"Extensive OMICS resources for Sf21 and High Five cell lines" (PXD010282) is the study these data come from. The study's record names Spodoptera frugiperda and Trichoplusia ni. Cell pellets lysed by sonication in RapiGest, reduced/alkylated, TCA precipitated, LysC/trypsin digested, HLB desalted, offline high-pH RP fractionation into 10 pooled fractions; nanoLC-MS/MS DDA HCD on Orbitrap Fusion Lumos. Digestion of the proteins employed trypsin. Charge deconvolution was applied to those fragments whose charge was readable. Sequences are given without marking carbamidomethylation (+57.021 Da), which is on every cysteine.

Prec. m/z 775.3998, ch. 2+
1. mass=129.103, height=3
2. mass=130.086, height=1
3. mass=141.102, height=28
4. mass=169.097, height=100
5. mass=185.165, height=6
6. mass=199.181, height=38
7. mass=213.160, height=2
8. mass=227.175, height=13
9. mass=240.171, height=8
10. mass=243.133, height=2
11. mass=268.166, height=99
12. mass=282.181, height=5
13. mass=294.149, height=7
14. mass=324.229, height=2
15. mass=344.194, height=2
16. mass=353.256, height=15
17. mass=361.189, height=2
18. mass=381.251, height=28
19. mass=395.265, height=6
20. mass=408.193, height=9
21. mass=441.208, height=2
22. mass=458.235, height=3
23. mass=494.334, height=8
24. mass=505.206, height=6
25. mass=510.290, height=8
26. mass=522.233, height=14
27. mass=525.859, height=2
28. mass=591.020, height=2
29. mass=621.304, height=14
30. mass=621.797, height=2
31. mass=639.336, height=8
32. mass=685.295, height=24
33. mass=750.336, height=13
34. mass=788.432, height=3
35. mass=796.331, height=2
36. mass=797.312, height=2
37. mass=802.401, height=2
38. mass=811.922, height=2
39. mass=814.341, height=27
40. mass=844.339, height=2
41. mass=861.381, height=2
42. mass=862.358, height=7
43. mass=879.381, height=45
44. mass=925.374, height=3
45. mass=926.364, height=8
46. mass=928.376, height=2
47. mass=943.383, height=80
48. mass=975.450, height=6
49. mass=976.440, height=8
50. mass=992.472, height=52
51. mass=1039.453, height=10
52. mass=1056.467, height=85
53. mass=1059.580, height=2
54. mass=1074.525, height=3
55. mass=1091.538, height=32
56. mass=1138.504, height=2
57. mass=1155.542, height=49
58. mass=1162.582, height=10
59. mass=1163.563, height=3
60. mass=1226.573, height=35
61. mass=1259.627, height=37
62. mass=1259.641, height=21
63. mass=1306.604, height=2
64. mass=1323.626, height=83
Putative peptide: LLPAVIEEYNNM[Oxidation]K (0.99)
Modifications: oxidation on M12 | Theoretical neutral mass: 1548.7858 Da | Error: -0.5 ppm | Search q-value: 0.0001 | Source protein: Elongator complex protein 1 (LOC113503364, A0A7E5WLQ1) | Organism: Trichoplusia ni | Order not shown by the fragments: M12-K13
Annotation:
1. mass=129.103, height=3 [y1-18]
2. mass=130.086, height=1 [y1-17]
3. mass=141.102, height=28 [int(PA-28)]
4. mass=169.097, height=100 [int(PA)]
5. mass=185.165, height=6 [int(VI-28)]
6. mass=199.181, height=38 [a2]
7. mass=213.160, height=2 [int(VI)]
8. mass=227.175, height=13 [b2]
9. mass=240.171, height=8 [?]
10. mass=243.133, height=2 [int(IE)]
11. mass=268.166, height=99 [int(PAV)]
12. mass=282.181, height=5 [int(LPA)]
13. mass=294.149, height=7 [y2]
14. mass=324.229, height=2 [b3]
15. mass=344.194, height=2 [y3-64]
16. mass=353.256, height=15 [?]
17. mass=361.189, height=2 [?]
18. mass=381.251, height=28 [int(LPAV)]
19. mass=395.265, height=6 [b4]
20. mass=408.193, height=9 [y3]
21. mass=441.208, height=2 [?]
22. mass=458.235, height=3 [y4-64]
23. mass=494.334, height=8 [b5]
24. mass=505.206, height=6 [y4-17]
25. mass=510.290, height=8 [int(PAVIE)]
26. mass=522.233, height=14 [y4]
27. mass=525.859, height=2 [?]
28. mass=591.020, height=2 [?]
29. mass=621.304, height=14 [y5-64]
30. mass=621.797, height=2 [?]
31. mass=639.336, height=8 [int(PAVIEE)]
32. mass=685.295, height=24 [y5]
33. mass=750.336, height=13 [?]
34. mass=788.432, height=3 [?]
35. mass=796.331, height=2 [y6-18]
36. mass=797.312, height=2 [y6-17]
37. mass=802.401, height=2 [?]
38. mass=811.922, height=2 [?]
39. mass=814.341, height=27 [y6]
40. mass=844.339, height=2 [?]
41. mass=861.381, height=2 [?]
42. mass=862.358, height=7 [?]
43. mass=879.381, height=45 [y7-64]
44. mass=925.374, height=3 [y7-18]
45. mass=926.364, height=8 [y7-17]
46. mass=928.376, height=2 [?]
47. mass=943.383, height=80 [y7]
48. mass=975.450, height=6 [?]
49. mass=976.440, height=8 [?]
50. mass=992.472, height=52 [y8-64]
51. mass=1039.453, height=10 [?]
52. mass=1056.467, height=85 [y8]
53. mass=1059.580, height=2 [?]
54. mass=1074.525, height=3 [?]
55. mass=1091.538, height=32 [y9-64]
56. mass=1138.504, height=2 [y9-17]
57. mass=1155.542, height=49 [y9]
58. mass=1162.582, height=10 [y10-64]
59. mass=1163.563, height=3 [?]
60. mass=1226.573, height=35 [y10]
61. mass=1259.627, height=37 [y11-64]
62. mass=1259.641, height=21 [?]
63. mass=1306.604, height=2 [y11-17]
64. mass=1323.626, height=83 [y11]